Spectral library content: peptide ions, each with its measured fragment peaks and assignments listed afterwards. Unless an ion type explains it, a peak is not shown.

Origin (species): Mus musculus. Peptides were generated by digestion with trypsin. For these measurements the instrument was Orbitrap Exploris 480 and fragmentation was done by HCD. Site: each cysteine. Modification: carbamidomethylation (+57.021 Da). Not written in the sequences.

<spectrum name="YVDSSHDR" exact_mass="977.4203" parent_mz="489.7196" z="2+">
<mz>110.0712 112.0867 136.0755 158.0919 175.1188 235.1437 263.1387 272.1350 301.1368 358.6522 408.1838 427.2035 481.2088 514.2388 584.2451 601.2677 698.2770 699.2725 716.2947 798.3386 815.3604</mz>
<relInt>10 7 100 4 43 63 5 23 4 4 3 4 2 8 2 32 5 8 77 2 16</relInt>
<ion>"imm H" "imm R-17" "imm Y" "y1-17" "y1" "a2" "b2" "y2-18" "y5^2" "y6^2" "y7^2" "y3" "parent-17^2" "y4" "y5-17" "y5" "y6-18" "y6-17" "y6" "y7-17" "y7"</ion>
</spectrum>
Match confidence: 99%

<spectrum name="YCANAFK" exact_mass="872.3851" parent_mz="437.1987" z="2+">
<mz>120.0805 129.1022 130.0862 133.0427 136.0755 147.1127 186.0867 204.0789 232.0746 257.1243 294.1808 296.1060 324.1019 333.1548 346.1173 365.2179 404.1939 417.1548 462.2349 479.2618 533.2689 550.2971 580.2172 693.3008 710.3280</mz>
<relInt>10 11 7 5 100 12 7 2 5 13 11 2 3 2 10 9 1 10 2 6 2 20 1 4 21</relInt>
<ion>"imm F" "y1-18" "y1-17" "imm C(cam)" "imm Y" "y1" "internal AN" "internal CA-28" "internal CA" "internal ANA" "y2" "a2" "b2" "internal NAF" "internal CAN" "y3" "internal ANAF" "internal CANA" "y4-17" "y4" "y5-17" "y5" "b5" "y6-17" "y6"</ion>
</spectrum>
Match confidence: 99%

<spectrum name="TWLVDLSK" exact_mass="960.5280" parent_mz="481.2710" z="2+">
<mz>129.1020 130.0859 147.1127 159.0920 216.1353 234.1447 260.1390 288.1338 316.1507 328.1864 347.2286 422.2335 462.2555 561.3240 674.4069 860.4871</mz>
<relInt>34 19 36 18 6 32 100 45 6 47 26 6 33 41 86 7</relInt>
<ion>"y1-18" "y1-17" "y1" "imm W" "y2-18" "y2" "a2" "b2" "internal DLS" "internal LVD" "y3" "y7-17^2" "y4" "y5" "y6" "y7"</ion>
</spectrum>
Match confidence: 99%

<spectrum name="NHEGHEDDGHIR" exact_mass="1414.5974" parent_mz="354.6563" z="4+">
<mz>110.0712 167.0933 175.1188 195.0881 213.1344 235.0813 241.6450 252.1098 267.1104 271.1768 288.2028 299.1584 306.1196 324.1308 326.1447 326.3975 326.8172 345.8265 350.4000 350.6508 356.6720 401.6432 412.1882 421.1955 425.2613 438.1690 482.2829 489.7238 597.3101 712.3428</mz>
<relInt>100 6 26 8 22 10 31 7 4 4 46 11 5 6 8 5 7 3 4 3 9 4 16 4 11 3 12 3 7 6</relInt>
<ion>"imm H" "internal GH-28" "y1" "internal GH" "y3^2" "b2-17" "y4^2" "b2" "internal HE" "y2-17" "y2" "y5^2" "internal HEG-18" "internal HEG" "y11^4" "y11^4 isotope" "y8^3" "y9^3" "parent-17^4" "parent-17^4 isotope" "y6^2" "b7-17^2" "y7-18^2" "y7^2" "y3" "b4" "y4" "y8^2" "y5" "y6"</ion>
</spectrum>
Match confidence: 99%

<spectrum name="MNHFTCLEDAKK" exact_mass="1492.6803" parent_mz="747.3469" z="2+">
<mz>110.0712 129.1021 130.0853 133.0425 147.1125 275.2050 346.2437 365.1365 366.1229 383.1461 624.7970 738.3374 863.4382 964.4611 1111.5332</mz>
<relInt>82 100 22 19 38 13 14 9 13 25 14 11 10 23 25</relInt>
<ion>"imm H" "y1-18" "y1-17" "imm C(cam)" "y1" "y2" "y3" "b3-18" "b3-17" "b3" "y10^2" "parent-18^2" "y7" "y8" "y9"</ion>
</spectrum>
Match confidence: 99%